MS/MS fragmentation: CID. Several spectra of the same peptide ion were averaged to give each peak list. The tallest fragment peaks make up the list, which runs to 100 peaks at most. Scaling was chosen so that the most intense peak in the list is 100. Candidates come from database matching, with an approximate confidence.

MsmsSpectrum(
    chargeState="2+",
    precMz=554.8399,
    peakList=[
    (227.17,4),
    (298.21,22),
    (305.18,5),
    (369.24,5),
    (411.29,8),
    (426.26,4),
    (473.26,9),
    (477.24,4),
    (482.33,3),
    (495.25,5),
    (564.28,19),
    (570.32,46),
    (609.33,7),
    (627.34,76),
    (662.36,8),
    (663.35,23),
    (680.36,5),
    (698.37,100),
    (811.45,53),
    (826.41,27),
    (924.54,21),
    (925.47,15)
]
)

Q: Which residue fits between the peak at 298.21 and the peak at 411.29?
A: Delta = 113.08; match: leucine or isoleucine (L/I) (residue mass 113.08).

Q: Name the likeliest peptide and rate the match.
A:
1. ALLLAGPPATGK - 99%

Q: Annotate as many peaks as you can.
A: 227.17 = int LL, 298.21 = b3+, 305.18 = y3+, 411.29 = b4+, 473.26 = y5+, 482.33 = b5+, 570.32 = y6+, 609.33 = y7-H2O+, 627.34 = y7+, 680.36 = y8-H2O+, 698.37 = y8+, 811.45 = y9+, 924.54 = y10+

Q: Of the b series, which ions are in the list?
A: b3, b4 and b5.

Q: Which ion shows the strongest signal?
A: The ion y8+ gives the peak at m/z 698.37; it corresponds to the last 8 residues (AGPPATGK), charge 1+.

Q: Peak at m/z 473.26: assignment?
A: The ion at m/z 473.26 is y5+, corresponding to the last 5 residues (PATGK), charge 1+.

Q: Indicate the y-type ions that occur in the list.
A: y3, y5, y6, y7, y8, y9 and y10.